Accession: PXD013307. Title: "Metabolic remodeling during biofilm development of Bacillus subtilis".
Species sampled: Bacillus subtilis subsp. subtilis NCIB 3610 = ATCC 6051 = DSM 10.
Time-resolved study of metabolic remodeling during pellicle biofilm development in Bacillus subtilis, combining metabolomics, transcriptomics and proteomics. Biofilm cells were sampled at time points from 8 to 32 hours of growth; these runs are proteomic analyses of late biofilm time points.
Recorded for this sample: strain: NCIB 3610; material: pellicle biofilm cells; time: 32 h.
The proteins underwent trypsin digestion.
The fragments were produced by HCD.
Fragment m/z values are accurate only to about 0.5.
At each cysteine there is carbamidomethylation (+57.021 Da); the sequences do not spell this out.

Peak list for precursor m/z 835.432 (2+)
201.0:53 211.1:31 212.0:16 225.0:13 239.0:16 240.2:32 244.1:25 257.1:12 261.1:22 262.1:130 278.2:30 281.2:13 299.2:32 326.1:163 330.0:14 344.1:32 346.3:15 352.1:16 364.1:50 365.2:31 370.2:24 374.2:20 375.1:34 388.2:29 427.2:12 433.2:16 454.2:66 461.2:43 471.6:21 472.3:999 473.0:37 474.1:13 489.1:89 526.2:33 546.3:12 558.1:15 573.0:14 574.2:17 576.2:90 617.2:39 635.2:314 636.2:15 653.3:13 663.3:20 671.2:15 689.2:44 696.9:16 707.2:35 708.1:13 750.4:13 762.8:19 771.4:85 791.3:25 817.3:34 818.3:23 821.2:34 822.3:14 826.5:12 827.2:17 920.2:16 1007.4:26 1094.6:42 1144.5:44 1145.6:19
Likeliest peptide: KQIGVHSVNMPNSMK
Posterior probability: 0.99
Chemical formula: C70H120N22O21S2
Bond coverage: 8 of 14
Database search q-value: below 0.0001
Protein: Sporulation-specific transcriptional regulator GerR (gerR, O34549)
Protein positions: 77-91
Precursor neutral mass: 1668.849 Da
Matched peaks: 240.2 b2-NH3, 261.1 y2-NH3, 278.2 y2, 370.2 b3, 526.2 b5, 576.2 y5, 635.2 a6, 663.3 b6, 689.2 y6-H2O, 707.2 y6, 708.1 y6 M+1, 771.4 y14++, 821.2 y7, 822.3 y7 M+1, 1007.4 y9, 1094.6 b10, 1144.5 y10, 1145.6 y10 M+1